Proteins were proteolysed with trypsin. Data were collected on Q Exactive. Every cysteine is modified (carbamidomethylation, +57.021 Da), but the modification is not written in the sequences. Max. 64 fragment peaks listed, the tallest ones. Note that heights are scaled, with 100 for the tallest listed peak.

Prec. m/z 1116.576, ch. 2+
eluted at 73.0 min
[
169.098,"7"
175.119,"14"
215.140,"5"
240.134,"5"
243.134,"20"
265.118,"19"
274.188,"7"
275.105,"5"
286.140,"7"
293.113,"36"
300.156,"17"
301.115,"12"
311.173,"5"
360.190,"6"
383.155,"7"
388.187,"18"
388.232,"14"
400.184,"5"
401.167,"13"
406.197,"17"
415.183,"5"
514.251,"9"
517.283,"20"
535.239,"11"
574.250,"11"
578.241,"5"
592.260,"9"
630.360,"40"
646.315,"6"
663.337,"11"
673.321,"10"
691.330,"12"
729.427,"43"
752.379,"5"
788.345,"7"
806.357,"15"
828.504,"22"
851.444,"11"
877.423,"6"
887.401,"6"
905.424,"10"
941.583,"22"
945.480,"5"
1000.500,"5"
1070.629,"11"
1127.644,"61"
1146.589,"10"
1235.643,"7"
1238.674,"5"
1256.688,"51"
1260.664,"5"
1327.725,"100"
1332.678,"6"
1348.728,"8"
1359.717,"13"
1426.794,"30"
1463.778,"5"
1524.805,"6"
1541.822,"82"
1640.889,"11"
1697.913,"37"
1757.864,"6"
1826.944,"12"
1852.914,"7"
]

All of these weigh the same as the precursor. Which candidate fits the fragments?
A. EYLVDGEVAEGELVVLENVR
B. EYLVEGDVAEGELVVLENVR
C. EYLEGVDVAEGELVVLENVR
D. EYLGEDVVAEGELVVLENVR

Answer: C, EYLEGVDVAEGELVVLENVR. Matched ions (b and y): 18 for A, 20 for B, 23 for C and 20 for D.

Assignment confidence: 0.99
Assignments:
y1: 175.119
int. LE-CO: 215.140
int. LE: 243.134
a2: 265.118
y2: 274.188
b2-H2O: 275.105
int. EGV: 286.140
b2: 293.113
int. LEG: 300.156
b3-H2O: 388.187
y3: 388.232
int. EGVD: 401.167
b3: 406.197
int. DVAE: 415.183
b4: 535.239
b5-H2O: 574.250
b5: 592.260
y5: 630.360
a6: 663.337
b6-H2O: 673.321
b6: 691.330
y6: 729.427
b7-H2O: 788.345
b7: 806.357
y7: 828.504
a8: 877.423
b8: 905.424
y8: 941.583
y9: 1070.629
y10: 1127.644
y11-H2O: 1238.674
y11: 1256.688
y12: 1327.725
y13: 1426.794
y14-NH3: 1524.805
y14: 1541.822
y15: 1640.889
y16: 1697.913
y17: 1826.944